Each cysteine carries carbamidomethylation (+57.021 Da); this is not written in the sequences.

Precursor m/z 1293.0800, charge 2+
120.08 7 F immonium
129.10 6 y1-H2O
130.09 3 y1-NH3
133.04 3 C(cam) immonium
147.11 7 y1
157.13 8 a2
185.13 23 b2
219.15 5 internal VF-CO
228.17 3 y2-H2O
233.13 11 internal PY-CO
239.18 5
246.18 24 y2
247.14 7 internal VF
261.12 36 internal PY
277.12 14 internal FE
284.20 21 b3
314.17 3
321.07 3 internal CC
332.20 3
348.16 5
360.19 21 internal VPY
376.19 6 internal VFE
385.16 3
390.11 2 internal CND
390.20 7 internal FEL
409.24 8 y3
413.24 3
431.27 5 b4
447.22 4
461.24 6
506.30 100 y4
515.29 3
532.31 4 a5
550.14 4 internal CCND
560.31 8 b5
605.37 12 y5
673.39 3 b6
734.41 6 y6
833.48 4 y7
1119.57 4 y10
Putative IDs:
- ALVFELCCNDEDGNDVEVPYVK	0.99
Formula: C111H169N27O40S2; Monoisotopic mass: 2584.1462 Da; Share of listed intensity explained: 92%; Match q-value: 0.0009; Precursor neutral mass: 2584.145 Da; Order taken from the database: A1-L2, C7-D12, G13-D15

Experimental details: The study's record names Spodoptera frugiperda and Trichoplusia ni. The protease here was trypsin. Multiply charged fragments may be listed at their singly charged m/z, since the data were charge-deconvoluted.